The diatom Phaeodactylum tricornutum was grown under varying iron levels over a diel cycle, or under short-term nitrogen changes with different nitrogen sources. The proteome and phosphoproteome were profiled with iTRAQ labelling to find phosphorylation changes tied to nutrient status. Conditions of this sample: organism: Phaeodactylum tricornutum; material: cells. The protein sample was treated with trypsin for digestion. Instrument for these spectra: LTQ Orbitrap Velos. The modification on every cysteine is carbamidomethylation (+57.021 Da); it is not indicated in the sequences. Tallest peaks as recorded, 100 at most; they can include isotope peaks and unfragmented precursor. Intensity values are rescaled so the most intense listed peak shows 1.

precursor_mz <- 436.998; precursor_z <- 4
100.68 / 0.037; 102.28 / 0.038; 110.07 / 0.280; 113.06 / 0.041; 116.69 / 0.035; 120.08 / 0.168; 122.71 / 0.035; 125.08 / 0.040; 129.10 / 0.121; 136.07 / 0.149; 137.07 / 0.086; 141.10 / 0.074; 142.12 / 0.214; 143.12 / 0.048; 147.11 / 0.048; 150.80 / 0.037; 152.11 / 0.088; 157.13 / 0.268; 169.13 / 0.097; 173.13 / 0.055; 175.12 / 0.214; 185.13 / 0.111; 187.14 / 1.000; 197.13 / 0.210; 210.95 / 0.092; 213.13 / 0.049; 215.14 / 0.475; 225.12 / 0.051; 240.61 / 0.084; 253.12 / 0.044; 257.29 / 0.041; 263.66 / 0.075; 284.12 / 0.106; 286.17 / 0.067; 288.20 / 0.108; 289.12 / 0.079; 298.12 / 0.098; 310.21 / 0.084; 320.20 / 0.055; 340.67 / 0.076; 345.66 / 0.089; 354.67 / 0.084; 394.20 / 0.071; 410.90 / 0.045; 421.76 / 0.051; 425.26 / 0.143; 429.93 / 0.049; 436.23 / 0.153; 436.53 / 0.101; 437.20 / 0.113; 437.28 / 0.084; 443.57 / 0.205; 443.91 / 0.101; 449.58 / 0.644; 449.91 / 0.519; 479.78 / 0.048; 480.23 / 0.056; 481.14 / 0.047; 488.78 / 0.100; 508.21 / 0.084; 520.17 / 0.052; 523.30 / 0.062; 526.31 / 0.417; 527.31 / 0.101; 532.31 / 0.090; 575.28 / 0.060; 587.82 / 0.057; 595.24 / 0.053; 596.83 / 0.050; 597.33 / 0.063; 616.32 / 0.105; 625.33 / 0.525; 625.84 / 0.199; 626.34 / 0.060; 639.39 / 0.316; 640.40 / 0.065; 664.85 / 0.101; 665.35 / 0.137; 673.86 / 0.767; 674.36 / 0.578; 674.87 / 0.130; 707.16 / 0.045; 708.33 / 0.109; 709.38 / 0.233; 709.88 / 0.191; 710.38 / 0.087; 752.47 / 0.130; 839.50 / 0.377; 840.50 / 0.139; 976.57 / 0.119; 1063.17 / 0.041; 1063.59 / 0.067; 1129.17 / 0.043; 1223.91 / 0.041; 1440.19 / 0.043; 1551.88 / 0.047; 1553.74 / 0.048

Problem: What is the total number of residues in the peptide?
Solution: Length: 16 residues.

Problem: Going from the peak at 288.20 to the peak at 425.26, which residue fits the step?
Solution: The match is histidine (H): gap 137.06, residue mass 137.06.

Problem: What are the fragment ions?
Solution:
* 175.12 = y1
* 288.20 = y2
* 425.26 = y3
* 213.13 = y3++
* 526.31 = y4
* 263.66 = y4++
* 639.39 = y5
* 320.20 = y5++
* 752.47 = y6
* 839.50 = y7
* 976.57 = y8
* 488.78 = y8++
* 1063.59 = y9
* 532.31 = y9++
* 625.33 = y11++
* 673.86 = y12++
* 449.58 = y12+++
* 709.38 = y13++
* 215.14 = b2
* 479.78 = y8-H2O++
* 587.82 = y10-H2O++
* 616.32 = y11-H2O++
* 664.85 = y12-H2O++
* 665.35 = y12-NH3++
* 197.13 = b2-H2O
* 310.21 = b3-H2O
* 187.14 = a2
* 157.13 = internal LA-CO
* 185.13 = internal LA
* 284.12 = internal PGE
* 286.17 = internal TLA
* 508.21 = internal PGESH
* 110.07 = imm H
* 449.91 = y12+++ isotope
* 527.31 = y4 isotope
* 625.84 = y11++ isotope
* 626.34 = y11++ 2nd isotope
* 640.40 = y5 isotope
* 674.36 = y12++ isotope
* 674.87 = y12++ 2nd isotope
* 709.88 = y13++ isotope
* 710.38 = y13++ 2nd isotope
* 840.50 = y7 isotope

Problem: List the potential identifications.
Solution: LTLAPGESHSLITHIR (firm, 99%)

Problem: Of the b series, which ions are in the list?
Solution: b2.

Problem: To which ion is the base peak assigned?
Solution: The ion observed at m/z 187.14 is a2. It represents the first 2 residues (LT), charge 1+, minus CO.

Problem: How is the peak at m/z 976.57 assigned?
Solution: Peak m/z 976.57 -> y8: the last 8 residues (HSLITHIR), charge 1+.

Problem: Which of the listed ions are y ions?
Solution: y1, y2, y3, y4, y5, y6, y7, y8, y9, y11, y12 and y13.